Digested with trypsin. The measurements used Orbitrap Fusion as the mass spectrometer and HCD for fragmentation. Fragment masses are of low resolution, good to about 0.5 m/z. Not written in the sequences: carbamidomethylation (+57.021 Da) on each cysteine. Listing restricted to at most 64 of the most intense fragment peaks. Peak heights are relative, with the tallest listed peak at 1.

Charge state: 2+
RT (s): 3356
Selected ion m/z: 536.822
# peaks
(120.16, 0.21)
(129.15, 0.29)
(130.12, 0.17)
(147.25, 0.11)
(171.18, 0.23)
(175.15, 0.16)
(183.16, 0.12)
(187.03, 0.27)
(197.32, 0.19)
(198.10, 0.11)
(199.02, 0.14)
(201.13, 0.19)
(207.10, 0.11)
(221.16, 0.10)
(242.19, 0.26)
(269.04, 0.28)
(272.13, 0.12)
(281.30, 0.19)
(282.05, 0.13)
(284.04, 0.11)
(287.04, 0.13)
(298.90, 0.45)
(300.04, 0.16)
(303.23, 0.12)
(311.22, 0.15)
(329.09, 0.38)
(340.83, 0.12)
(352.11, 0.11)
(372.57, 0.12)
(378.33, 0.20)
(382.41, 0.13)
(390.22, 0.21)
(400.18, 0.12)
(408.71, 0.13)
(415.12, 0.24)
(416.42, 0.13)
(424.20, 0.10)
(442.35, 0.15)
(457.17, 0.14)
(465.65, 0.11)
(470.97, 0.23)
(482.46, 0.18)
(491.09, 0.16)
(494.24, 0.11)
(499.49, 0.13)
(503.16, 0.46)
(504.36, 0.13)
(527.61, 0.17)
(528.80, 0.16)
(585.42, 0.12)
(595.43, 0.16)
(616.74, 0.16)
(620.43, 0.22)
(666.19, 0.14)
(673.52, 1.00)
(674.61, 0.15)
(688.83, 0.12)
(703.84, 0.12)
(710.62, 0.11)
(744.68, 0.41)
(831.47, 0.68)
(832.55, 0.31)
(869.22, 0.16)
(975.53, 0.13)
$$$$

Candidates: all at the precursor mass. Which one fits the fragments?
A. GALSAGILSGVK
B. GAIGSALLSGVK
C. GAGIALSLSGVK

GALSAGILSGVK, candidate A. Matches among the b and y ions: 15 for A, 11 for B and 8 for C.

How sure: 99%
Explained peaks:
ion	m/z
b2 or y1-H2O	129.15
y1	147.25
b3	242.19
y3	303.23
b4-H2O	311.22
b4	329.09
y4	390.22
b5	400.18
y9++	416.42
b6	457.17
y5	503.16
y5 M+1	504.36
y7	673.52
y7 M+1	674.61
y8	744.68
y9	831.47
y9 M+1	832.55